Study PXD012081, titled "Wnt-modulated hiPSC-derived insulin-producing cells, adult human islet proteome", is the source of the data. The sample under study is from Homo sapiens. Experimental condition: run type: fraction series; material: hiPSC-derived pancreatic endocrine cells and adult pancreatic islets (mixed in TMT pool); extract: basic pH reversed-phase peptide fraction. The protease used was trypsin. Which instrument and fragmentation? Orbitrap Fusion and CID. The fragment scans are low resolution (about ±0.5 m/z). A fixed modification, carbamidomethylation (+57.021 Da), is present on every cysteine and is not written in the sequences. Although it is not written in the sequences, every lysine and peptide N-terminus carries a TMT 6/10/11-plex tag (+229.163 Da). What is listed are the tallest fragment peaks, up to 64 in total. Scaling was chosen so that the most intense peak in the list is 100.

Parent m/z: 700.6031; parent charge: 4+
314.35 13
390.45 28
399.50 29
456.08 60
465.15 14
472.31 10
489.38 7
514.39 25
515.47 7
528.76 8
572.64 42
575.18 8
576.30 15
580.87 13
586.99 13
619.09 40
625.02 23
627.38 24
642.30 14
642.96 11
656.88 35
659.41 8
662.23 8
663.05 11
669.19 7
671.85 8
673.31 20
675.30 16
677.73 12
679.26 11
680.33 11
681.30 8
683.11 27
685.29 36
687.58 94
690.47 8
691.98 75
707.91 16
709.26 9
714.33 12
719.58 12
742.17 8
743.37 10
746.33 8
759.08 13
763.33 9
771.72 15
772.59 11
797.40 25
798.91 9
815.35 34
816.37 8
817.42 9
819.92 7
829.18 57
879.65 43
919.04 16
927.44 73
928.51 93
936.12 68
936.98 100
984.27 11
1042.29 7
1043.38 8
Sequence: GQVLSTINTNQMNNTHAAVSPCGR
Confidence: 0.99
Modifications: only the fixed ones | Molecular formula: C111[13C]4H192N37[15N]O39S2 | Error: +2.8 ppm | Backbone bonds with an ion: 13 of 23 | Residues whose order the peaks leave open: G1-V3, T6-I7, N10-Q11, N13-H16, P21-R24
What each peak is:
314.35 13 n/a
390.45 28 n/a
399.50 29 n/a
456.08 60 n/a
465.15 14 n/a
472.31 10 n/a
489.38 7 y4+
514.39 25 b3+
515.47 7 b3+ iso1
528.76 8 n/a
572.64 42 n/a
575.18 8 n/a
576.30 15 y5+
580.87 13 n/a
586.99 13 n/a
619.09 40 n/a
625.02 23 n/a
627.38 24 b4+
642.30 14 y12++
642.96 11 n/a
656.88 35 n/a
659.41 8 n/a
662.23 8 n/a
663.05 11 n/a
669.19 7 n/a
671.85 8 n/a
673.31 20 n/a
675.30 16 y6+
677.73 12 n/a
679.26 11 n/a
680.33 11 n/a
681.30 8 n/a
683.11 27 n/a
685.29 36 n/a
687.58 94 n/a
690.47 8 n/a
691.98 75 n/a
707.91 16 y13++
709.26 9 n/a
714.33 12 b5+
719.58 12 n/a
742.17 8 n/a
743.37 10 n/a
746.33 8 y7+
759.08 13 b12++
763.33 9 n/a
771.72 15 n/a
772.59 11 n/a
797.40 25 n/a
798.91 9 n/a
815.35 34 n/a
816.37 8 n/a
817.42 9 y8+
819.92 7 y15-H2O++
829.18 57 y15++
879.65 43 y16++
919.04 16 n/a
927.44 73 n/a
928.51 93 b7+
936.12 68 y17++
936.98 100 n/a
984.27 11 n/a
1042.29 7 n/a
1043.38 8 y19++